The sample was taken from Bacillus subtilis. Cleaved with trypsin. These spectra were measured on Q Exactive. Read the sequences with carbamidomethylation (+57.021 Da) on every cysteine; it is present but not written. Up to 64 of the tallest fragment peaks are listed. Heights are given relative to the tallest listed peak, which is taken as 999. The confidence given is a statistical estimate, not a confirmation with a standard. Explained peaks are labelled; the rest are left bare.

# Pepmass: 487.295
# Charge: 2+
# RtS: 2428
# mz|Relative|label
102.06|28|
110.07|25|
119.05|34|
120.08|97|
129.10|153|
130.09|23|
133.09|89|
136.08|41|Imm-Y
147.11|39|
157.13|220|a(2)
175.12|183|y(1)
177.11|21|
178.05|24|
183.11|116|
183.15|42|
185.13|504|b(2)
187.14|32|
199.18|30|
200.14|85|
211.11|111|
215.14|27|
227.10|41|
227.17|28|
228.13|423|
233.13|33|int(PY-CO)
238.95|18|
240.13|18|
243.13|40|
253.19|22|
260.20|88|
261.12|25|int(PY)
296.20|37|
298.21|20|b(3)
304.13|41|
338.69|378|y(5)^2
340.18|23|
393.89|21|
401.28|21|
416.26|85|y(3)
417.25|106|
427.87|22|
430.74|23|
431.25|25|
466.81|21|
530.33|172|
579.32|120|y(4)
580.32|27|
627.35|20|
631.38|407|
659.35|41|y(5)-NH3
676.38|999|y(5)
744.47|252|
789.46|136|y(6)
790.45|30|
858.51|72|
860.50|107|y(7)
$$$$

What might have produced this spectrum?
* LALPYLQR (very strong, 99%)

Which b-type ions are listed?
b2 and b3.